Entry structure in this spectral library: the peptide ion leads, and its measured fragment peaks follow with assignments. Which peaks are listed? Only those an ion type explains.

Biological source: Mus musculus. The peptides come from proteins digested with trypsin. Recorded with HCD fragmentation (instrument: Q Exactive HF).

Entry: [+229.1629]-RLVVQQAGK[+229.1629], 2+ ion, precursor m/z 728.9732
230.170	722	whole tag
376.275	193	y_1
386.271	228	b_1
433.297	211	y_2
482.329	140	b_2-NH3
499.355	43	b_2
504.334	187	y_3
570.428	49	a_3
581.397	236	b_3-NH3
598.423	58	b_3
615.366	41	y_4-NH3
632.392	139	y_4
669.497	56	a_4
680.466	181	b_4-NH3
697.491	61	b_4
719.965	57	precursor-H2O^2+
720.458	999	precursor-NH3^2+
743.424	58	y_5-NH3
760.451	155	y_5
808.524	119	b_5-NH3
825.550	97	b_5
859.520	185	y_6
925.613	52	a_6
936.582	100	b_6-NH3
953.609	56	b_6
958.587	125	y_7
1007.620	74	b_7-NH3
1071.672	179	y_8
1081.666	55	b_8
Probability correct: 99%

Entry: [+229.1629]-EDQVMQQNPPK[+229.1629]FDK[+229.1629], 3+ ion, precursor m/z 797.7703
101.071	69	imm(Q)
104.053	94	imm(M)
228.134	39	int(QV)
230.170	677	whole tag
244.093	50	int(DQ)
257.124	36	int(QQ)
260.106	53	int(MQ)
331.218	98	a_1
343.161	27	int(DQV)
359.175	37	int(QVM)
359.212	225	b_1
376.275	437	y_1
474.240	999	b_2
491.303	60	y_2
546.844	86	y_5^2+
586.365	41	y_6-H2O^2+
595.371	369	y_6^2+
602.298	315	b_3
638.371	93	y_3
652.392	39	y_7^2+
673.373	67	a_4
701.367	300	b_4
717.414	51	int(PK[+229.1629]FD)
804.413	43	a_5
814.466	131	int(PPK[+229.1629]FD)
832.407	187	b_5
932.471	35	a_6
960.465	123	b_6
995.630	46	y_4
1088.526	71	b_7
1092.682	166	y_5
1174.572	35	a_8
1189.735	245	y_6
1202.567	131	b_8
1303.779	42	y_7
Probability correct: 99%

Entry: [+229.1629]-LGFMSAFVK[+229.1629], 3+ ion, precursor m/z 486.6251
104.053	155	imm(M)
120.081	999	imm(F)
159.076	13	int(SA)
191.118	53	int(AF-CO)
219.113	22	int(AF)
230.170	287	whole tag
315.259	70	a_1
343.254	107	b_1
359.249	26	y_1-NH3
372.281	11	a_2
376.275	903	y_1
400.275	274	b_2
475.344	547	y_2
519.349	213	a_3
547.344	604	b_3
622.412	242	y_3
650.389	71	a_4
678.384	226	b_4
693.449	42	y_4
737.421	88	a_5
747.406	265	b_5-H2O
765.417	273	b_5
780.481	40	y_5
808.458	92	a_6
818.442	37	b_6-H2O
836.453	131	b_6
Probability correct: 99%

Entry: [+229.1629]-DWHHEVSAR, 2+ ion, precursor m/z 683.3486
110.072	862	imm(H)
112.087	103	imm(R-NH3)
158.092	88	y_1-NH3
175.119	542	y_1
230.170	330	whole tag
246.156	110	y_2
267.109	245	int(HE)
296.150	78	int(WH-CO)
316.161	78	y_3-NH3
324.145	129	int(WH)
345.197	999	b_1
348.166	107	int(HEV-H2O)
366.177	129	int(HEV)
403.200	191	b_4^2+
432.256	496	y_4
461.204	84	int(WHH)
467.722	473	b_5^2+
503.281	245	a_2
531.276	381	b_2
551.767	136	b_7-H2O^2+
561.298	186	y_5
590.248	81	int(WHHE)
640.340	300	a_3
668.336	859	b_3
674.343	103	precursor-H2O^2+
681.331	128	y_6-NH3
698.358	540	y_6
805.393	188	b_4
818.389	79	y_7-NH3
835.416	335	y_7
934.435	151	b_5
1021.496	740	y_8
Probability correct: 99%